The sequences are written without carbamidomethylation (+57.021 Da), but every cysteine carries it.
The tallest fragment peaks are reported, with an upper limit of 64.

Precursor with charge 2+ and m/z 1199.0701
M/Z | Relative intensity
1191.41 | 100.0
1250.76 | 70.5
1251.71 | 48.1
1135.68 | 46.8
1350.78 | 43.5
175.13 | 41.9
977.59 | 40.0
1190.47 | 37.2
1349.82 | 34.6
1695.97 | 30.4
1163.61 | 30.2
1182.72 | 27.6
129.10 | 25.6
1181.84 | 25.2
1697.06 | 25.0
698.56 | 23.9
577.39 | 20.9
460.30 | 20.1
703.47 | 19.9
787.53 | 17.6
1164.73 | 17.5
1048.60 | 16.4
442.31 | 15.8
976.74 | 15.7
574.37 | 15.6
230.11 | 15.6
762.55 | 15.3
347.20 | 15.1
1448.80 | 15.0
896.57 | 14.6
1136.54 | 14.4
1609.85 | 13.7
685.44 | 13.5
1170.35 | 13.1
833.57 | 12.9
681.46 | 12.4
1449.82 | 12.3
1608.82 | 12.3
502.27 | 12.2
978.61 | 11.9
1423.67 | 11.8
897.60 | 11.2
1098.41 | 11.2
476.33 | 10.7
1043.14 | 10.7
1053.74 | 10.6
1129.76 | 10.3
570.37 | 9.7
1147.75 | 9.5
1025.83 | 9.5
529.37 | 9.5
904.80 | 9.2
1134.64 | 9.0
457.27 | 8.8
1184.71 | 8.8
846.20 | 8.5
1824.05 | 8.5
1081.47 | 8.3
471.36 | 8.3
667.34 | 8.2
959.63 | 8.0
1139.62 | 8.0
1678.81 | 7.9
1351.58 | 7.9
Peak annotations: y_3 +TAR = 347.20 | y_4 +E = 476.33 | y_5 +T = 577.39 | y_7 +GK = 762.55 | y_8 +A = 833.57 | y_10 +SG = 977.59 | y_12 +GE = 1163.61 | y_13 +S = 1250.76 | y_14 +V = 1349.82 | y_15 +V = 1448.80 | y_16 +C = 1608.82 | y_17 +S = 1695.97 | y_18 +Q = 1824.05 | y_21++ +KEN = 1098.41 | b_4 = 460.30 | b_5 +N = 574.37 | b_9 = 1048.60 | b_10 +V = 1147.75 | y_10-H2O = 959.63 | y_17-NH3 = 1678.81 | y_22-H2O++ = 1139.62 | b_4-H2O = 442.31 | b_6-NH3 = 685.44 | b_10-H2O = 1129.76 | y_1 or a_2 = 175.13 | precursor-H2O++ = 1190.47 | y_10 13C = 978.61 | y_12 13C = 1164.73 | y_13 13C = 1251.71 | y_15 13C = 1449.82 | y_16 13C = 1609.85 | y_17 13C = 1697.06
Top candidate: TTKENQSCVVSGESGAGKTETAR
Probability: 0.99
PTMs: only the fixed ones; Monoisotopic mass: 2396.1238 Da; Precursor error: +0.8 ppm; Matched intensity: 53%; Protein match: Myosin H (TGME49_243250, A0A125YQD4); Residues: 171-193; Observed mass: 2396.126 Da; Order not shown by the fragments: K3-E4, G12-E13, S14-G15, G17-K18, T21-R23

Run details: Biological source: Toxoplasma gondii. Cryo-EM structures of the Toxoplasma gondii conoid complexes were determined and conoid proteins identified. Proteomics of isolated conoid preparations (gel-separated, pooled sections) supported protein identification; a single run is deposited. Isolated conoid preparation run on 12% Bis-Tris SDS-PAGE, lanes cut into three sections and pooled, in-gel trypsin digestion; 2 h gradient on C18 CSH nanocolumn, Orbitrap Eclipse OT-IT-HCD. The proteins were cleaved with trypsin. Spectra were acquired on Orbitrap Eclipse. MS2 resolution: low (0.5 m/z tolerance).